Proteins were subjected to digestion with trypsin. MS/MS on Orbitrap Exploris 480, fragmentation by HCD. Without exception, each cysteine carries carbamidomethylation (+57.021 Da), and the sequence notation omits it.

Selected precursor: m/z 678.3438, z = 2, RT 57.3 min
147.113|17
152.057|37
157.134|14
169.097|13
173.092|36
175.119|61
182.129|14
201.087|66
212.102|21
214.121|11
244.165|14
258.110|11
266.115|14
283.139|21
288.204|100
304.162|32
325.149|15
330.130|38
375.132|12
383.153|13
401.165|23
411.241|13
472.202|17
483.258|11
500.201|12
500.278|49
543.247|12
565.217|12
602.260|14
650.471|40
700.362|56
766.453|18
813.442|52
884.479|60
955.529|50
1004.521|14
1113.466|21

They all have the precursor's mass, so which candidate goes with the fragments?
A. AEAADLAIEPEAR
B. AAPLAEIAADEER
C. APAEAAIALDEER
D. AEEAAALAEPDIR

Candidate D.

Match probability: 0.99
Peak assignments: a2 at 173.09 | y1 at 175.12 | b2 at 201.09 | y2 at 288.20 | b3 at 330.13 | b4-H2O at 383.15 | b4 at 401.17 | b5 at 472.20 | y4-NH3 at 483.26 | y4 at 500.28 | b6 at 543.25 | y6 at 700.36 | y7 at 813.44 | y8 at 884.48 | y9 at 955.53